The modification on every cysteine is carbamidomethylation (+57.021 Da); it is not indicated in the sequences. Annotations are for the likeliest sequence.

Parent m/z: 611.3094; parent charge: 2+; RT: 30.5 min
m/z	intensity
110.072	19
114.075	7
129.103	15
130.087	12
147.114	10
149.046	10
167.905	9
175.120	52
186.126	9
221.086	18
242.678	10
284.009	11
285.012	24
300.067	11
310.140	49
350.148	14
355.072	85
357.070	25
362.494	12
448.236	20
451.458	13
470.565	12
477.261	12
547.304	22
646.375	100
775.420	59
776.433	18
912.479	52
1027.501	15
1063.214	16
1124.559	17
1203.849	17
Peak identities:
646.375  y6+
775.420  y7+
175.120  y1+
912.479  y8+
310.140  b3+
547.304  y5+
448.236  y4+
110.072  imm(H)
1124.559  y10+
1027.501  y9+
350.148  int PDH
First choice: PPDHEVVAMAR
Match probability: 99%
Close rivals: -
PTMs: none | Chemical formula: C52H84N16O16S | Backbone bonds with an ion: 8 of 10

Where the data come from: The origin of the sample is Homo sapiens. Fragmentation technique: HCD.